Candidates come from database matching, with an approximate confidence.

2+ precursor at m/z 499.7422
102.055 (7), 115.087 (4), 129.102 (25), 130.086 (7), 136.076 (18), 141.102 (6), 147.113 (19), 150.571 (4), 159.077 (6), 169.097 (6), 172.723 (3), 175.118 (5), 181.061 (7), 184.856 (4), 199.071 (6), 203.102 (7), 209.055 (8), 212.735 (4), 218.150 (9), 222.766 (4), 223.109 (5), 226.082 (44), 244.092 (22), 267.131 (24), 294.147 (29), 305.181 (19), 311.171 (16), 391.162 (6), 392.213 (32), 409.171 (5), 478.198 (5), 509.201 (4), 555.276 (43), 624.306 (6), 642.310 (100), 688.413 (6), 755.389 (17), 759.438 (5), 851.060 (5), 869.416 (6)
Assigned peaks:
* 147.113 = y1 +K
* 218.150 = y2 +A
* 305.181 = y3 +S
* 392.213 = y4 +S
* 555.276 = y5 +Y
* 642.310 = y6 +S
* 755.389 = y7 +I
* 244.092 = b2 +EN
* 129.102 = y1-18
* 130.086 = y1-17
* 226.082 = b2-18
* 102.055 = a1
* 159.077 = SA internal
* 409.171 = YSSA internal
* 136.076 = immonium Y
Candidate peptides: {"ENISYSSAK": "99%"}
Modified residues: none | Theoretical neutral mass: 997.4716 Da | Precursor error: -1.8 ppm | Bonds covered: 7 of 8 | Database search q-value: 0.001 | Neutral mass: 997.470 Da | Order not fixed by the main ion series: E1-N2

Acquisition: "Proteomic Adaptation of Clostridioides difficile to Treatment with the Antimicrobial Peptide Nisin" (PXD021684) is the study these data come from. The material is from Clostridioides difficile 630. Sample details: strain: 630Δerm; genotype: wild type; material: cells; medium: brain heart infusion; treatment: none (control, before nisin); time: 0 min; extract: membrane fraction; method: Q Exactive, top10 DDA. The digest was prepared with trypsin. Peptides were fragmented with HCD.